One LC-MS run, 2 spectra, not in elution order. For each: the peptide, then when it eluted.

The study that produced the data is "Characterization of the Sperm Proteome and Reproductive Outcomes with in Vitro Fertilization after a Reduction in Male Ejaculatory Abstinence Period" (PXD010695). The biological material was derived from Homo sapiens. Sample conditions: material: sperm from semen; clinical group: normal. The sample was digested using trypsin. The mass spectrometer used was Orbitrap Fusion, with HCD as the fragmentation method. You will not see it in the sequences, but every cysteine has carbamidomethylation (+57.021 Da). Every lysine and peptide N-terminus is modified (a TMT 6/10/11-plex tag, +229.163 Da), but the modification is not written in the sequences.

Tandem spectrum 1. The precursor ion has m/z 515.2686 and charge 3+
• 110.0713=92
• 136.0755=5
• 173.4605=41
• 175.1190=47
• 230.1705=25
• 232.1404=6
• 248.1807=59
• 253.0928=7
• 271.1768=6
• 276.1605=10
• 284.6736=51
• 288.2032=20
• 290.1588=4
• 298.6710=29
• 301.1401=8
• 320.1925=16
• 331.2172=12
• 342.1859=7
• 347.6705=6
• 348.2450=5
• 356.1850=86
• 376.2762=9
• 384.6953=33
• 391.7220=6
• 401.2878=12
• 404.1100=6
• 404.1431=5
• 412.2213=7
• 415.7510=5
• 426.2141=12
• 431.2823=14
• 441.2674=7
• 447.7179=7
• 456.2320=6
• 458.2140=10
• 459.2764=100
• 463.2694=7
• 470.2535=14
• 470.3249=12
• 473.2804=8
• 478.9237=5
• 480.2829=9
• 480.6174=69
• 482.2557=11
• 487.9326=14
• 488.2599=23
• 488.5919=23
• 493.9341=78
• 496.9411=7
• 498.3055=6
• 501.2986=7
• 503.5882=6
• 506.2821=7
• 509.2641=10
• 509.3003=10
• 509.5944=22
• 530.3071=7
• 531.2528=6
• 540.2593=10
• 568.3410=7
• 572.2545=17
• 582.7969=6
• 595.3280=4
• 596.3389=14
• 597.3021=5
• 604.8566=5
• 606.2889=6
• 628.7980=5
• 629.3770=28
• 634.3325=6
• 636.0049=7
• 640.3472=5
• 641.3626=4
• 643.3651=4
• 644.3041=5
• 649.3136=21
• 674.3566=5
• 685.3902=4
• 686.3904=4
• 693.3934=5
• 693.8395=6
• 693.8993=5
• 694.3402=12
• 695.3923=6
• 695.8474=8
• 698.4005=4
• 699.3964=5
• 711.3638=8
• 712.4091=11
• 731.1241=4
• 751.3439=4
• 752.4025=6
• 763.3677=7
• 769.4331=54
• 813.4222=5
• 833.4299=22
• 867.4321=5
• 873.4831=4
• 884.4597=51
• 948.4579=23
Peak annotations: 175.1190 y(1), 288.2032 y(2), 401.2878 y(3), 629.3770 y(5), 833.4299 y(7), 948.4579 y(8), 331.2172 b(1), 459.2764 b(2), 596.3389 b(3), 298.6710 b(3)²⁺, 711.3638 b(4), 356.1850 b(4)²⁺, 384.6953 b(5)²⁺, 458.2140 b(6)²⁺, 572.2545 b(8)²⁺, 628.7980 b(9)²⁺, 271.1768 y(2)-NH3, 498.3055 y(4)-NH3, 712.4091 y(6)-CH4SO, 769.4331 y(7)-CH4SO, 884.4597 y(8)-CH4SO, 441.2674 b(2)-H2O, 290.1588 b(3)-NH3²⁺, 694.3402 b(4)-NH3, 347.6705 b(4)-NH3²⁺, 431.2823 a(2), 568.3410 a(3), 493.9341 precursor-CH4SO³⁺, 509.2641 precursor-H2O³⁺, 509.5944 precursor-NH3³⁺, 253.0928 internal HN[Deamidated], 110.0713 Imm-H, 230.1705 whole tag
Best match: TQHN[Deamidated]GM[Oxidation]NNIIR [99%]
RT: 11.1 min

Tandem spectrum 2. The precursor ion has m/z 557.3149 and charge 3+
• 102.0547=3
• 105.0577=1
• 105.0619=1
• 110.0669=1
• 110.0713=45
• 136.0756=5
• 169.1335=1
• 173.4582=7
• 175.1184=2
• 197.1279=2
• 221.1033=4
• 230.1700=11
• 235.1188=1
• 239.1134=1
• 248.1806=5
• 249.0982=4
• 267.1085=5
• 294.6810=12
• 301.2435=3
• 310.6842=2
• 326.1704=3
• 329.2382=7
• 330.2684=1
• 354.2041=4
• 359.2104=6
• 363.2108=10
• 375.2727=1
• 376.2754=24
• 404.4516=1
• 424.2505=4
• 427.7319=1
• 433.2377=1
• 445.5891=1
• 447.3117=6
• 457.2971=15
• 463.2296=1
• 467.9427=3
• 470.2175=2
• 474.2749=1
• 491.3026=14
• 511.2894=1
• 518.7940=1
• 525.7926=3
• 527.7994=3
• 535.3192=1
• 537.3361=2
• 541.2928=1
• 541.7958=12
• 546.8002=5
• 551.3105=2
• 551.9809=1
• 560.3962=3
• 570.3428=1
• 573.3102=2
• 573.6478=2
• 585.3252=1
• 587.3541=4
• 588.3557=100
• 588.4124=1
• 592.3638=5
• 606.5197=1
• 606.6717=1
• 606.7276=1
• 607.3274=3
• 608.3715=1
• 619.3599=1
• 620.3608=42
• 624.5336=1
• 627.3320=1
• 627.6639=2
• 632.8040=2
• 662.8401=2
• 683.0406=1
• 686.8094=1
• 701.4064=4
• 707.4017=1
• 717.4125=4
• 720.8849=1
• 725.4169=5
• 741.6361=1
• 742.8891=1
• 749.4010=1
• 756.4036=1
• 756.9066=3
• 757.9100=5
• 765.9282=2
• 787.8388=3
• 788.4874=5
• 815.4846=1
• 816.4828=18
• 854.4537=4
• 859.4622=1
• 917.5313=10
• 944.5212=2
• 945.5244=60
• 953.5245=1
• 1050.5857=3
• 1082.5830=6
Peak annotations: 376.2754 y(1), 491.3026 y(2), 588.3557 y(3), 294.6810 y(3)²⁺, 725.4169 y(4), 363.2108 y(4)²⁺, 854.4537 y(5), 427.7319 y(5)²⁺, 953.5245 y(6), 1050.5857 y(7), 525.7926 y(7)²⁺, 607.3274 y(8)²⁺, 329.2382 b(1), 457.2971 b(2), 620.3608 b(3), 717.4125 b(4), 816.4828 b(5), 945.5244 b(6), 1082.5830 b(7), 541.7958 b(7)²⁺, 474.2749 y(2)-NH3, 570.3428 y(3)-H2O, 707.4017 y(4)-H2O, 354.2041 y(4)-H2O²⁺, 662.8401 y(9)-NH3²⁺, 301.2435 a(1), 592.3638 a(3), 788.4874 a(5), 917.5313 a(6), 551.3105 precursor-H2O³⁺, 169.1335 internal PV-CO, 197.1279 internal PV, 235.1188 internal HP, 239.1134 internal EH-CO, 249.0982 internal EH-H2O, 267.1085 internal EH, 326.1704 internal PVE, 463.2296 internal PVEH, 102.0547 Imm-E, 110.0713 Imm-H, 136.0756 Imm-Y, 230.1700 whole tag
Best match: VQYPVEHPDK [99%]
RT: 17.2 min